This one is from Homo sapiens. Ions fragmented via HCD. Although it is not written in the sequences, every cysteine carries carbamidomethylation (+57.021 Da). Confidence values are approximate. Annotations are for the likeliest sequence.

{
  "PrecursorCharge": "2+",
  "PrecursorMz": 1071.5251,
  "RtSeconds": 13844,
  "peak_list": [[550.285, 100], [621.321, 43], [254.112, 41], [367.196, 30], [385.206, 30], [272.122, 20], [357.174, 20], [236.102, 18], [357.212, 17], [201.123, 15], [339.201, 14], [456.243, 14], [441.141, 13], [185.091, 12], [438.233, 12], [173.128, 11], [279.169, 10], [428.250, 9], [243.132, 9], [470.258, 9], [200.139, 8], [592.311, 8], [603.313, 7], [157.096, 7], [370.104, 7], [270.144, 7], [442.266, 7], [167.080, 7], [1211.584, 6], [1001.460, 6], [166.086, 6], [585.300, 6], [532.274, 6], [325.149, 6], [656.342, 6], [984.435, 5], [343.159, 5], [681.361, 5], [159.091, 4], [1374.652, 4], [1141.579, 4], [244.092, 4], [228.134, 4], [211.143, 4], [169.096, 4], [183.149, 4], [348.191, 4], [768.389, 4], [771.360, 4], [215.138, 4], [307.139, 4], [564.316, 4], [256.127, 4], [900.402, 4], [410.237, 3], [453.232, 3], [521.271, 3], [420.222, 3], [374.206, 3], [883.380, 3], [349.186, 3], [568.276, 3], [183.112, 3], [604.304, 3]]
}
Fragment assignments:
166.086 → y1 +F
279.169 → y2 +L
453.232 → y4 +SS
550.285 → y5 +P
621.321 → y6 +A
768.389 → y7 +F
1141.579 → y10 +PLY
243.132 → b2 +LE
357.174 → b3 +N
470.258 → b4 +I
656.342 → b5 +W
771.360 → b6 +D
900.402 → b7 +E
1001.460 → b8 +T
1211.584 → b10 +PL
1374.652 → b11 +Y
348.191 → y3-H2O
532.274 → y5-H2O
603.313 → y6-H2O
883.380 → b7-NH3
984.435 → b8-NH3
215.138 → a2
442.266 → a4
157.096 → internal PS-CO
167.080 → internal PS-H2O
169.096 → internal AP
173.128 → internal SL-CO
183.112 → internal SL-H2O
183.149 → internal PL-CO
185.091 → internal PS
200.139 → internal NI-CO
201.123 → internal SL
211.143 → internal PL
228.134 → internal NI
244.092 → internal EN
254.112 → internal PSS-H2O
256.127 → internal APS
272.122 → internal PSS
343.159 → internal APSS
374.206 → internal PLY
385.206 → internal PSSL
521.271 → internal PLYF
592.311 → internal PLYFA
159.091 → imm. W
First choice: LENIWDETPLYFAPSSLF
Confidence in the match: 99%
PTMs: none
Molecular formula: C103H144N20O30
Theoretical neutral mass: 2141.0357 Da
Protein: NAD(P)H dehydrogenase [quinone] 1 (NQO1, P15559)
Measured neutral mass: 2141.036 Da
Order taken from the database: L1-E2, P9-L10